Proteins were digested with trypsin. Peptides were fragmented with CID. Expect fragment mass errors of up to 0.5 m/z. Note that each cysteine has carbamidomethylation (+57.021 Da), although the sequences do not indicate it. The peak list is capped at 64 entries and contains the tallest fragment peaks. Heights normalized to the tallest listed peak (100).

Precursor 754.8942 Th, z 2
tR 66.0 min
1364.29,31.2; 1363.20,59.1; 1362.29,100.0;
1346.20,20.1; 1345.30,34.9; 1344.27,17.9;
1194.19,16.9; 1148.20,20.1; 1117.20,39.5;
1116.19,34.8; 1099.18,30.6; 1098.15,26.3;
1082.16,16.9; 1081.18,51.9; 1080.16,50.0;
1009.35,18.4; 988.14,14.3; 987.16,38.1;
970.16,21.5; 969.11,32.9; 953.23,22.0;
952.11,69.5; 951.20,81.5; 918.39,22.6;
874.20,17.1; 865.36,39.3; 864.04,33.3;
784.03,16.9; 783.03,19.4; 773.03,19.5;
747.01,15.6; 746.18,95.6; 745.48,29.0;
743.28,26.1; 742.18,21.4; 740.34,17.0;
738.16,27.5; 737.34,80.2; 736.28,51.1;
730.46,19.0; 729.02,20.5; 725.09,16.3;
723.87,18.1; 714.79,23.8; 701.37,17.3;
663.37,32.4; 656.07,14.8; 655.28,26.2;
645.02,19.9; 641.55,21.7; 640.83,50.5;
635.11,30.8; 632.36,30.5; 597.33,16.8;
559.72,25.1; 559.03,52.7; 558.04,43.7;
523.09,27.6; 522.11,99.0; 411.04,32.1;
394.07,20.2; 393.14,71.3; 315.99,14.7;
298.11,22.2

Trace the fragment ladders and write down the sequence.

The neutral mass of the precursor (m/z 754.8942, 2+) is 1507.774 Da.

y series from the C-terminal end, starting value H2O + H+ (19.018):
y ion 393.14: +374.12 = an unassigned stretch
y ion 522.11: +128.97 = E
y ion 635.11: +113.00 = L/I
y ion 736.28: +101.17 = T
y ion 864.04: +127.76 = K/Q
y ion 951.20: +87.16 = S
y ion 1080.16: +128.96 = E
What is left from the last y ion to MH+: 428.62 = an unassigned stretch

The b series goes from the N-terminus, and its starting value is a proton (1.007):
b ion 315.99: +314.98 = a gap that fits E + W (order open)
b ion 558.04: +242.05 = a gap that fits E + L/I, or K/Q + N (order open)
b ion 645.02: +86.98 = S
b ion 773.03: +128.01 = K/Q
b ion 874.20: +101.17 = T
b ion 987.16: +112.96 = L/I
b ion 1116.19: +129.03 = E
b ion 1362.29: +246.10 = a gap that fits D + M, or F + V, or M(+15.99) + V (order open)
Remainder from the last b ion to MH+ minus water: 128.48 = K/Q

From b 315.99, y 1080.16 and the neutral mass: 113.64 = L/I

The steps fix {314.98}LES(K/Q)TLE{246.10}(K/Q), where a mass stands for residues that they leave open. I and L are not distinguished.

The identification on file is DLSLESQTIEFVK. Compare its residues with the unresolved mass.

314.98 Da is DLS, whose residues add up to 315.143.
246.10 Da is FV, whose residues add up to 246.137.
Peptide mass: 1507.777 Da (calculated).

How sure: confident, 99%
Fragment matches: {"y3": 393.14, "y4": 522.11, "y5": 635.11, "y6": 736.28, "y7": 864.04, "y8": 951.20, "y9": 1080.16, "y10++": 597.33, "y11++": 640.83, "b3": 315.99, "b5": 558.04, "b6": 645.02, "b7": 773.03, "b8": 874.20, "b9": 987.16, "b10": 1116.19, "b12": 1362.29, "b4-H2O": 411.04, "b10-H2O": 1098.15, "b12-H2O": 1344.27, "p-H2O++": 745.48, "y3 iso1": 394.07, "y4 iso1": 523.09, "b9 iso1": 988.14, "b12 iso1": 1363.20}